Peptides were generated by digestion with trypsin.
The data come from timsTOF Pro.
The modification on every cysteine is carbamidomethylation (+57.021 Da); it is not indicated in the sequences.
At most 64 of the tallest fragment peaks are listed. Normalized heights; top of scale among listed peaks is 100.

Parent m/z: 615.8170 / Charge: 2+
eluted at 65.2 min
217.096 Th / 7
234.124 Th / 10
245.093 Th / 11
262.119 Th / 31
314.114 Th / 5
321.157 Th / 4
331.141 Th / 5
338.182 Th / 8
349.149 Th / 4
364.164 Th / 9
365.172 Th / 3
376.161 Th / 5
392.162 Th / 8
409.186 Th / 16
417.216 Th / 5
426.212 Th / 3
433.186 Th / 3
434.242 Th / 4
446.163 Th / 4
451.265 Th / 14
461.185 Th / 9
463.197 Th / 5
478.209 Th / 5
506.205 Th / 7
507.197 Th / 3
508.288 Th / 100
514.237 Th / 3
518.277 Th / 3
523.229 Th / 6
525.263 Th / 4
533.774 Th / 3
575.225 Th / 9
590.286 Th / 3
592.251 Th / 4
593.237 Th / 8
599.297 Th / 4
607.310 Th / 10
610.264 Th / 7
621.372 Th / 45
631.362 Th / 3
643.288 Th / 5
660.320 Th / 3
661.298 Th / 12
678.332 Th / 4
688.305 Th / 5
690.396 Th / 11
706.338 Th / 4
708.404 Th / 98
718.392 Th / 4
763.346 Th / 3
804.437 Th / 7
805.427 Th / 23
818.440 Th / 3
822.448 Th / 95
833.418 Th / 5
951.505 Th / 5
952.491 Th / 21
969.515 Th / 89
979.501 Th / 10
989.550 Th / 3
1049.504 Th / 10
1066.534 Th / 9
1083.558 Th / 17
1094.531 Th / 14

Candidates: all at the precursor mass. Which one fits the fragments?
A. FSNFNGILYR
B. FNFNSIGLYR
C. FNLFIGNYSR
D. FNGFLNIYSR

FNFNSIGLYR, listed as B. b and y ions matched to peaks: 6 for A, 12 for B, 3 for C and 3 for D.

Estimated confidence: 99%
Peak annotations: 508.29 = y4, 708.40 = y6, 822.45 = y7, 969.52 = y8, 621.37 = y5, 262.12 = b2, 805.43 = y7-NH3, 952.49 = y8-NH3, 1083.56 = y9, 409.19 = b3, 451.27 = y3, 245.09 = b2-NH3, 690.40 = y6-H2O, 607.31 = prec-NH3++, 234.12 = a2, 1066.53 = y9-NH3, 392.16 = b3-NH3, 338.18 = y2, 593.24 = b5-NH3, 506.21 = b4-NH3, 610.26 = b5, 804.44 = y7-H2O, 523.23 = b4, 463.20 = int NFNS, 331.14 = int FNS-H2O, 951.51 = y8-H2O, 376.16 = int NFN, 349.15 = int FNS, 434.24 = y3-NH3, 321.16 = y2-NH3, 592.25 = b5-H2O, 533.77 = y9-NH3++, 763.35 = b7-NH3